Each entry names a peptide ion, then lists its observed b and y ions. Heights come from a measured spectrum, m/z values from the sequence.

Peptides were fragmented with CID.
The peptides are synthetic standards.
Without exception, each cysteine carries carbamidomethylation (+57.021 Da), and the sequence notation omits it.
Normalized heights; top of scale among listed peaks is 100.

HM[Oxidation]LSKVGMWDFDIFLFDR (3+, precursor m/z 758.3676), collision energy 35
219.111, int 1 "y3++"
243.112, int 1 "b4++"
285.102, int 15 "b2+"
290.146, int 4 "y2+"
307.160, int 1 "b5++"
349.187, int 1 "y5++"
385.205, int 2 "b7++"
398.186, int 4 "b3+"
437.214, int 17 "y3+"
450.725, int 2 "b8++"
463.243, int 4 "y7++"
485.218, int 9 "b4+"
536.777, int 4 "y8++"
543.765, int 11 "b9++"
550.298, int 29 "y4+"
594.290, int 3 "y9++"
601.278, int 36 "b10++"
613.313, int 8 "b5+"
674.812, int 18 "b11++"
687.330, int 8 "y10++"
697.367, int 75 "y5+"
712.381, int 7 "b6+"
732.326, int 66 "b12++"
752.850, int 1 "y11++"
769.403, int 3 "b7+"
788.868, int 10 "b13++"
810.451, int 43 "y6+"
830.895, int 6 "y13++"
862.402, int 17 "b14++"
894.943, int 6 "y14++"
900.443, int 7 "b8+"
925.478, int 42 "y7+"
938.459, int 17 "y15++"
992.478, int 20 "b16++"
995.001, int 90 "y16++"
1049.992, int 28 "b17++"
1068.518, int 100 "y17++"
1072.546, int 55 "y8+"
1086.522, int 4 "b9+"
1187.573, int 36 "y9+"
1201.549, int 4 "b10+"
1348.618, int 1 "b11+"
1373.652, int 20 "y10+"
1463.645, int 1 "b12+"
1504.693, int 3 "y11+"
1561.714, int 5 "y12+"
1576.729, int 1 "b13+"
1660.783, int 3 "y13+"

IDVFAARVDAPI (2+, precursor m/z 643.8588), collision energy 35
229.118, int 37 "b2+"
229.155, int 37 "y2+"
300.192, int 11 "y3+"
328.187, int 4 "b3+"
371.216, int 1 "y7++"
387.219, int 1 "b7++"
406.735, int 1 "y8++"
415.219, int 2 "y4+"
475.255, int 2 "b4+"
480.269, int 1 "y9++"
494.267, int 2 "b9++"
514.287, int 5 "y5+"
529.785, int 7 "b10++"
529.803, int 7 "y10++"
546.292, int 7 "b5+"
578.311, int 27 "b11++"
587.317, int 5 "y11++"
617.329, int 3 "b6+"
670.388, int 8 "y6+"
741.425, int 12 "y7+"
773.430, int 8 "b7+"
812.462, int 14 "y8+"
872.499, int 10 "b8+"
959.531, int 11 "y9+"
987.526, int 25 "b9+"
1058.563, int 100 "b10+"
1058.599, int 100 "y10+"
1155.616, int 2 "b11+"
1173.626, int 1 "y11+"

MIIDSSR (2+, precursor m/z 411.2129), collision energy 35
175.119, int 1 "y1+"
245.132, int 36 "b2+"
262.151, int 1 "y2+"
289.151, int 2 "y5++"
345.693, int 1 "y6++"
349.183, int 3 "y3+"
358.216, int 6 "b3+"
464.210, int 15 "y4+"
473.243, int 2 "b4+"
560.275, int 1 "b5+"
577.294, int 100 "y5+"
690.378, int 6 "y6+"